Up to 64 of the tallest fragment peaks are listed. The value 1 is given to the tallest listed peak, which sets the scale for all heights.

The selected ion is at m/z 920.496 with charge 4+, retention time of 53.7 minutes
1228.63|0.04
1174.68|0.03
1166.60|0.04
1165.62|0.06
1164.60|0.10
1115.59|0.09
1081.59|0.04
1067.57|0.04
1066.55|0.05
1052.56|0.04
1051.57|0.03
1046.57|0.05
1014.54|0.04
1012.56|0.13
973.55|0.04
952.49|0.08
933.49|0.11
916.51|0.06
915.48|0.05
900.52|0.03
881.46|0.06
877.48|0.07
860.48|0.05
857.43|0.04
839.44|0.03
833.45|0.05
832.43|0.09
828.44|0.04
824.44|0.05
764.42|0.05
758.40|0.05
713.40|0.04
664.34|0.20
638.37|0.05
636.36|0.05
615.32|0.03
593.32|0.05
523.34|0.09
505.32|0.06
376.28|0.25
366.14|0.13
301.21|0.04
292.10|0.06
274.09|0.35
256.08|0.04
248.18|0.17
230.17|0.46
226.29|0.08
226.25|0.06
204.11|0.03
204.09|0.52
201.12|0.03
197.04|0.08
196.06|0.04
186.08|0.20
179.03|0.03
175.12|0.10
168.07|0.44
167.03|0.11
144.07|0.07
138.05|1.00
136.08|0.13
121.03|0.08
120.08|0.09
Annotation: imm. F 120.08, tag ion 230.17, y1 376.28, y2 523.34, b3 593.32, a4 636.36, y3 638.37, b4 664.34, int. PEK(tmt)E 713.40, y5 824.44, b14++ 828.44, b6 832.43, int. PEK(tmt)EF 860.48, y6 881.46, b7-H2O 915.48, b7 933.49, y7 952.49, y23+++ 973.55, y14++ 1012.56, b25+++ 1014.54, b8 1046.57, y8 1051.57
Call: (tmt)-SFEAPATINSASLHPEK(tmt)EFLVAGGEDFK(tmt) [99%]
Matched intensity: 30%
Bonds covered: 14 of 27
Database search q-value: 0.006
Source protein: Serine-threonine kinase receptor-associated protein (STRAP, Q9Y3F4)
Protein positions: 219-246
Protein's organism: Homo sapiens
Residues whose order the peaks leave open: S1-E3, N9-H14, P15-L20, G24-E25

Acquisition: The sample under study is from Homo sapiens. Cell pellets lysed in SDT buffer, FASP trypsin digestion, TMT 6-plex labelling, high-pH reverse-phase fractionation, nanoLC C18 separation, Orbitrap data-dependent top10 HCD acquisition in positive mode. Experimental condition: strain: SaOS-2; material: osteosarcoma cells; tmt mix: MST4 overexpression and empty vector control, three replicates each. Protease: trypsin. The peptide ions were fragmented by HCD; the mass spectrometer was Orbitrap Fusion.